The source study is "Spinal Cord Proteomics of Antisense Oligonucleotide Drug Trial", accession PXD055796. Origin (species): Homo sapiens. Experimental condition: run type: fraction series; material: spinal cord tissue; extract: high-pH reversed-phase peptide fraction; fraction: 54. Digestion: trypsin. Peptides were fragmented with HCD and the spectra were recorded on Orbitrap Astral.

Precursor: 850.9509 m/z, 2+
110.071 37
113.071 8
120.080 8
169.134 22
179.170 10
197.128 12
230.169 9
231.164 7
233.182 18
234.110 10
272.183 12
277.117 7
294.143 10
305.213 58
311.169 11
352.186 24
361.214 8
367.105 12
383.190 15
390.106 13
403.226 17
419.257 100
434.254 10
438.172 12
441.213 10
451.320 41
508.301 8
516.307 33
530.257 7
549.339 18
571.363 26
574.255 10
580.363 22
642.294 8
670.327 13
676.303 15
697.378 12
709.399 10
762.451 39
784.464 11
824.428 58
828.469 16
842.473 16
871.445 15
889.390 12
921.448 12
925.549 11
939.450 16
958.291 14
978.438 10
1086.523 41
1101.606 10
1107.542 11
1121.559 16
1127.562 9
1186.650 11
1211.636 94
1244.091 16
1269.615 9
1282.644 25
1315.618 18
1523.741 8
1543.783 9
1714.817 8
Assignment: [TMTpro]-NPVFDDEEK[TMTpro]
Estimated confidence: very high
Calculated monoisotopic mass: 1699.8914 Da
Precursor error: -2.4 ppm
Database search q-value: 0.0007
Protein match: ADP-ribosylation factor-binding protein GGA3 (GGA3, Q9NZ52)
Organism: Homo sapiens
Observed mass: 1699.887 Da
Peaks accounted for:
419.257,b1
824.428,y4
305.213,intact tag
1086.523,y6
451.320,y1
762.451,b4
516.307,b2
1282.644,y8
580.363,y2
1121.559,b7
939.450,y5
921.448,y5-H2O
709.399,y3
120.080,immonium F